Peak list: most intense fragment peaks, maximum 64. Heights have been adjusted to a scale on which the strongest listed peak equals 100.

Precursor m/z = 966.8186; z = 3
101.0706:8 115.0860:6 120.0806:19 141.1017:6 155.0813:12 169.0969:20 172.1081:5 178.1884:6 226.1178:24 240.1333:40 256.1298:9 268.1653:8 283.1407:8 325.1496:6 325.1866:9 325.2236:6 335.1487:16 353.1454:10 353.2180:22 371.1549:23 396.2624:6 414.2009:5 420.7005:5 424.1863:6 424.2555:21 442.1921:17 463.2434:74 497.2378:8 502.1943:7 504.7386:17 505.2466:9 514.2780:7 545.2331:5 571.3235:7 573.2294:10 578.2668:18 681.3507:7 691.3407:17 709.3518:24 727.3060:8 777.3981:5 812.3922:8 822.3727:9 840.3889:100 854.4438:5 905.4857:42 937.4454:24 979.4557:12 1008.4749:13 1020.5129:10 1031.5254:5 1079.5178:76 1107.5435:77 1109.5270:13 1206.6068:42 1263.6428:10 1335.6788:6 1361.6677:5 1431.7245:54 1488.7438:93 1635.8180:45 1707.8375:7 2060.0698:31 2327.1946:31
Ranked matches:
1) MPGTDAPGIPAALAFGPQVSDTLLDC[Carbamidomethyl]RK (highly likely)
Formula: C126H204N34O40S2 | Monoisotopic mass: 2897.4415 Da | Error: -2.6 ppm | Matched intensity: 77% | Backbone bonds with an ion: 17 of 27
Peak labels: 463.2434 (y3) | 578.2668 (y4) | 905.4857 (y7) | 1020.5129 (y8) | 1107.5435 (y9) | 1206.6068 (y10) | 1431.7245 (y12) | 1488.7438 (y13) | 1635.8180 (y14) | 1335.6788 (y26 2+) | 502.1943 (b5) | 573.2294 (b6) | 727.3060 (b8) | 840.3889 (b9) | 937.4454 (b10) | 1008.4749 (b11) | 1079.5178 (b12) | 1263.6428 (b14) | 822.3727 (b9-H2O) | 812.3922 (a9) | 141.1017 (int. AP-CO) | 155.0813 (int. PG) | 169.0969 (int. AP) | 226.1178 (int. PQ) | 240.1333 (int. PAA) | 256.1298 (int. PGT) | 268.1653 (int. PGI) | 283.1407 (int. GPQ) | 325.1866 (int. PQV) | 353.2180 (int. IPAA) | 371.1549 (int. PGTD) | 424.2555 (int. PAALA) | 442.1921 (int. PGTDA) | 571.3235 (int. PAALAF) | 101.0706 (Q immonium) | 120.0806 (F immonium)

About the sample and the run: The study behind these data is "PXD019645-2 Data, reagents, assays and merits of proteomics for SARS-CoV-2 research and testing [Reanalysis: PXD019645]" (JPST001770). Proteins were proteolysed with trypsin. Instrument: Orbitrap Fusion Lumos.